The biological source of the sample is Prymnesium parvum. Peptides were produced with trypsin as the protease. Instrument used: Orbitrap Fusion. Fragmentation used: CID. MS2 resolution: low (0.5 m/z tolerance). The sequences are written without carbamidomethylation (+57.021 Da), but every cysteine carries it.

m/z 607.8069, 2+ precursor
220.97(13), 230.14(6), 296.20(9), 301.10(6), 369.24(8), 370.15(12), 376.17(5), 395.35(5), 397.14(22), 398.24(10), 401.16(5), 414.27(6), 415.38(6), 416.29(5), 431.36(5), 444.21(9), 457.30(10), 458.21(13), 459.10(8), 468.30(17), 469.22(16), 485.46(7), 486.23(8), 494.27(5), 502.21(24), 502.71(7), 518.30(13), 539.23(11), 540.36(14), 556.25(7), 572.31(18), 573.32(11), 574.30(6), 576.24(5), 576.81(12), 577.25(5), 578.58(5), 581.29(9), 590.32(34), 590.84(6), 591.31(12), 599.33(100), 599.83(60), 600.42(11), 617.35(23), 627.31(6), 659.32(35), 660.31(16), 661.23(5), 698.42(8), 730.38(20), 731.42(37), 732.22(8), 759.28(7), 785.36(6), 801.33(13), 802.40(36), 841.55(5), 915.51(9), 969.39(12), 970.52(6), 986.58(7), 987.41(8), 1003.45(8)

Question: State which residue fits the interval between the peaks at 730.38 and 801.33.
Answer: The difference is 70.95, which corresponds to alanine (A), residue mass 71.04.

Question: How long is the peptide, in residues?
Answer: The peptide has 12 residues.

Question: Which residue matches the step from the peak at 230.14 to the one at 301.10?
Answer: The separation is 70.96, consistent with alanine (A) at residue mass 71.04.

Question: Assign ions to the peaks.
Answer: y4 = 457.30; y5 = 572.31; y6 = 659.32; y7 = 730.38; y8 = 801.33; b2 = 230.14; b3 = 301.10; b4 = 414.27; b5 = 485.46; b6 = 556.25; b4-NH3 = 397.14; b5-NH3 = 468.30; b6-NH3 = 539.23; y6 isotope = 660.31

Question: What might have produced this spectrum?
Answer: QTALAASDPANR (99%)

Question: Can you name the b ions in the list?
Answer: b2, b3, b4, b5 and b6.